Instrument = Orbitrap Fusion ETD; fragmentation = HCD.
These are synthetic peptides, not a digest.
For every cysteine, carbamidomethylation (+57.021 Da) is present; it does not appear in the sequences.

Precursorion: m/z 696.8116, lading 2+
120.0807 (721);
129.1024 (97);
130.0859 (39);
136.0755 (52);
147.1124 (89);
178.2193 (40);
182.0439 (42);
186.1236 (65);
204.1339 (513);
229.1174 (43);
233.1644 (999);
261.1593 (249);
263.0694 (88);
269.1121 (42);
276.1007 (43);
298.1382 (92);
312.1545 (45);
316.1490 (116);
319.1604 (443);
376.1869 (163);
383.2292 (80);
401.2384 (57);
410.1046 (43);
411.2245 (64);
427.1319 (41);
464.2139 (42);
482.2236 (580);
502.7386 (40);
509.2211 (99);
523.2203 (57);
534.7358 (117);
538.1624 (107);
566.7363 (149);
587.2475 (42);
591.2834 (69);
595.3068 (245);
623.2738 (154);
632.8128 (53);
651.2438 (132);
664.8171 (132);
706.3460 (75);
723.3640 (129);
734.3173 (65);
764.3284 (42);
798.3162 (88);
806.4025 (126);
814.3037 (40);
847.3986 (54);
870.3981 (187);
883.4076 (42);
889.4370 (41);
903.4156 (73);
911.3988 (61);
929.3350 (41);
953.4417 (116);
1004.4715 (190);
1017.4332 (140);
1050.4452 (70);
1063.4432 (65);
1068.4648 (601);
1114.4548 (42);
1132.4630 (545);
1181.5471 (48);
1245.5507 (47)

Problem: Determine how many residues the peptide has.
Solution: Its length is 11 residues.

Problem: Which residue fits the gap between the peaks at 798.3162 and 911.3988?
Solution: Spacing 113.0826 -> leucine or isoleucine (L/I), residue mass 113.0841.

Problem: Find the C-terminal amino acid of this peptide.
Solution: Residue: lysine (K).

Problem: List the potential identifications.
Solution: FLDM(ox)M(ox)QIYDGK (high)

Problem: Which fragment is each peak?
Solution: a2 at 233.16, imm(F) at 120.08, y9-CH4SO at 1068.46, y4 at 482.22, y9 at 1132.46, y2 at 204.13, y3 at 319.16, b2 at 261.16, y5 at 595.31, y7 at 870.40, b3 at 376.19, y10²⁺ at 623.27, y9²⁺ at 566.74, y8 at 1017.43, parent-CH4SO²⁺ at 664.82, y6 at 723.36, y7-CH4SO at 806.40, y9-CH4SO²⁺ at 534.74, y8-CH4SO at 953.44, internal-DM(ox)M(ox)Q at 538.16, y8²⁺ at 509.22, y1-H2O at 129.10, y1 at 147.11, internal-DM(ox) at 263.07, b6 at 798.32, y6-NH3 at 706.35, y10-CH4SO²⁺ at 591.28, b6-CH4SO at 734.32, y2-H2O at 186.12, b7 at 911.40, b4 at 523.22, b7-CH4SO at 847.40, imm(Y) at 136.08, y10-CH4SO at 1181.55, y10 at 1245.55, internal-LD at 229.12, internal-M(ox)Q at 276.10, internal-DM(ox)M(ox) at 410.10, a7 at 883.41, y4-H2O at 464.21, y9-H2O at 1114.45, y1-NH3 at 130.09